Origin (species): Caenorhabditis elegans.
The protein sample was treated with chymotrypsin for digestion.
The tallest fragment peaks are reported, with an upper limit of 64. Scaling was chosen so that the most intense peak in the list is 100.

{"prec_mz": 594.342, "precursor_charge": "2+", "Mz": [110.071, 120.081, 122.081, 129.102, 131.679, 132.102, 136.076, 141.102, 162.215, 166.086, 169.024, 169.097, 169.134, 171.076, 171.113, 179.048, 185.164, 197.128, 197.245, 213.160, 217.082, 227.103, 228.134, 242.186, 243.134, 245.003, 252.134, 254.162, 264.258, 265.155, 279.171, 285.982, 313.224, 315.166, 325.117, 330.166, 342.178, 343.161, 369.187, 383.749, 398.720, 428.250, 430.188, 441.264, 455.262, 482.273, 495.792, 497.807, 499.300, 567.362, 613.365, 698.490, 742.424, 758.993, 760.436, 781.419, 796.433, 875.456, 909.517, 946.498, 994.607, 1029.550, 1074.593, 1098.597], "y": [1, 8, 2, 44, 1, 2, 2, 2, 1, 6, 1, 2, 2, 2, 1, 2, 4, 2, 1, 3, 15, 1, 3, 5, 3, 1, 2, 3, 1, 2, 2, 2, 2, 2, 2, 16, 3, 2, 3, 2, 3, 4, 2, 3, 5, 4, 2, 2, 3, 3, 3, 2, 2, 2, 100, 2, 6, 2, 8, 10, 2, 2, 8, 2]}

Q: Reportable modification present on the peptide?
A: None.

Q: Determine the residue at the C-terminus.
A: The residue is phenylalanine (F).

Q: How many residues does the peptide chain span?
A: Its length is 10 residues.

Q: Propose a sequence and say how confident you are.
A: IKADPRDIIF
Reliability: 99%

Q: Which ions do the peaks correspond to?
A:
760.436 → y6
946.498 → y8
909.517 → b8
1074.593 → y9
120.081 → immonium F
166.086 → y1
796.433 → b7
455.262 → b8++
242.186 → b2
482.273 → internal-PRDI
428.250 → b4
398.720 → b7++
369.187 → internal-DPR
254.162 → internal-PR
875.456 → y7
742.424 → y6-H2O
315.166 → internal-KAD
313.224 → b3
279.171 → y2